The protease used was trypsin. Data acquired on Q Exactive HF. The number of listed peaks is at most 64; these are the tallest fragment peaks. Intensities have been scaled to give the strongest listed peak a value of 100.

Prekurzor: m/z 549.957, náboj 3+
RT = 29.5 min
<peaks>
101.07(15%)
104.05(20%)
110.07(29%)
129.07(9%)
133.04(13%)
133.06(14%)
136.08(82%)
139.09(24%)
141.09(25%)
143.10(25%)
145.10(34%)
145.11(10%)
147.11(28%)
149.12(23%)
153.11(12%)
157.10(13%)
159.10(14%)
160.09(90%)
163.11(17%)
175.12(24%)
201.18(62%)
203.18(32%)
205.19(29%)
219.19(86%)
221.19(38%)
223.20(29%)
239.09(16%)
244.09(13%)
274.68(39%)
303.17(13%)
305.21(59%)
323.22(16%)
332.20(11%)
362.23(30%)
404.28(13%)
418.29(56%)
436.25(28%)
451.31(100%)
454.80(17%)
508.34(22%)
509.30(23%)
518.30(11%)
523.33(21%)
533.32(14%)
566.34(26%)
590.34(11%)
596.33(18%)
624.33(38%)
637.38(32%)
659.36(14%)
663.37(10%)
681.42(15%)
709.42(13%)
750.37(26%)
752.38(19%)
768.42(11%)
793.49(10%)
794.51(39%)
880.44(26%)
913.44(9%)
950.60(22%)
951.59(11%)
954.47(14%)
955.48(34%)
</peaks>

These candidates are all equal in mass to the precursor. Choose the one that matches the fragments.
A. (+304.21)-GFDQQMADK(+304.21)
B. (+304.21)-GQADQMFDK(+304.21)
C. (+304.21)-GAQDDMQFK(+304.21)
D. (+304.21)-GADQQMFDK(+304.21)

Answer: A ((+304.21)-GFDQQMADK(+304.21)). Totals of matched b and y ions: 9 for A, 3 for B, 2 for C and 3 for D.

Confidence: very high
Matched peaks: immonium Q 101.07 | immonium M 104.05 | b1 362.23 | y1 451.31 | b2 509.30 | y2 566.34 | a3 596.33 | b3 624.33 | y3 637.38 | b4 752.38 | y4 768.42 | b5 880.44